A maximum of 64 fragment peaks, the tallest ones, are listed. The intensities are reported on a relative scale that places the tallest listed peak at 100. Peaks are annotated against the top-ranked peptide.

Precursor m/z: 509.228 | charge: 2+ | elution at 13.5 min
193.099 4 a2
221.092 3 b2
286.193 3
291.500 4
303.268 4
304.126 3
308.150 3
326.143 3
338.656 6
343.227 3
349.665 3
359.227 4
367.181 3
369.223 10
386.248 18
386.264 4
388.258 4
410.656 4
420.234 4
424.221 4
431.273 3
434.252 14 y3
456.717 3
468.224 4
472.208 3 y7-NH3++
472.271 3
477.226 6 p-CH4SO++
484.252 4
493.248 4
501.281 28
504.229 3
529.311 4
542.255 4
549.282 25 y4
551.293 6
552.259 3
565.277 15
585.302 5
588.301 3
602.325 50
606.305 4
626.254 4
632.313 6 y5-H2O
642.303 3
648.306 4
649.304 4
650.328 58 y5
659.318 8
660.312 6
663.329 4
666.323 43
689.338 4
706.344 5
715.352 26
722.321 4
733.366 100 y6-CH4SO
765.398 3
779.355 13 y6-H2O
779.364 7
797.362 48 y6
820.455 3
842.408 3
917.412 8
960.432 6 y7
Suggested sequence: GYM(ox)TDMKR
Probability: 0.80
Competing matches: GYMTDM(ox)KR 0.20
Species: Escherichia coli

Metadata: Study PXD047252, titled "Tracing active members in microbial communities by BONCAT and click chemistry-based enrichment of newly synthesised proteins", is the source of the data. The study's record names Saccharomyces cerevisiae and Escherichia coli str. K-12 substr. W3110. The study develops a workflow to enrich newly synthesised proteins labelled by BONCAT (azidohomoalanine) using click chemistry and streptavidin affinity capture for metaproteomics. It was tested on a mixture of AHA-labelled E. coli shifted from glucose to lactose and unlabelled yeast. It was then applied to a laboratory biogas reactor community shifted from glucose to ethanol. Sample conditions: extract: newly synthesised protein eluate (amino acid-blocked streptavidin beads). Protease for the digest: trypsin. Spectra were acquired on Bruker Daltonics timsTOF series.